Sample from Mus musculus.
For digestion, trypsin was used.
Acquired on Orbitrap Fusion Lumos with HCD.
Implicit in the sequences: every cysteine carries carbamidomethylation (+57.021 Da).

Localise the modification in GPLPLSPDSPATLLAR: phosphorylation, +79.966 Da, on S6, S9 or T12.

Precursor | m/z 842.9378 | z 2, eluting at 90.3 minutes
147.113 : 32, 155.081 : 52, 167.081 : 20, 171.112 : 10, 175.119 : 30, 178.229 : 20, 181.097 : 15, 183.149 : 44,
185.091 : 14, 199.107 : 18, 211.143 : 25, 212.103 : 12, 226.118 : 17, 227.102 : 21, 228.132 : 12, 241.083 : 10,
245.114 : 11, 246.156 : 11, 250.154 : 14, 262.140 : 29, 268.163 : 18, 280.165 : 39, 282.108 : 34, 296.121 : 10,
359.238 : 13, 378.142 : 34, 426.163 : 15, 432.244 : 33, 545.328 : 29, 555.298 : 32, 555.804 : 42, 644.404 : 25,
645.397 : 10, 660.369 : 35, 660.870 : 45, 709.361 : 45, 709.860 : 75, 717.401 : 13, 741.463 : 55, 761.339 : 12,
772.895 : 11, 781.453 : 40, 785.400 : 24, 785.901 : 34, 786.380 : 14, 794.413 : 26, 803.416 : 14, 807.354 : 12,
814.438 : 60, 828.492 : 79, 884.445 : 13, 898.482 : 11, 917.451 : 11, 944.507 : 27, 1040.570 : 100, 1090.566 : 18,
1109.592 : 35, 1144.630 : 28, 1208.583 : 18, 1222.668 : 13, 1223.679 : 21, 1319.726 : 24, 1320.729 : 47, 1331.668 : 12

Position of the modification: S6. Written out: GPLPLS[Phospho]PDSPATLLAR. Fits S6, not S9: y8 at 828.492 and y10 at 1040.570. The ion evidence from y7 at 741.463, y8 at 828.492 and y10 at 1040.570 matches a modified S6 and not a modification on T12.

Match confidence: confident, 99%
Assigned peaks:
155.081  b2
175.119  y1
246.156  y2
250.154  b3-H2O
268.163  b3
359.238  y3
378.142  internal PLS[Phospho]
555.298  y11-H3PO4++
555.804  y11-H3PO4++ 13C
644.404  y6
660.369  y13-H3PO4++
660.870  y13-H3PO4++ 13C
709.361  y13++
709.860  y13++ 13C
741.463  y7
814.438  y15++
828.492  y8
1040.570  y10
1109.592  y11-H3PO4
1222.668  y12-H3PO4
1319.726  y13-H3PO4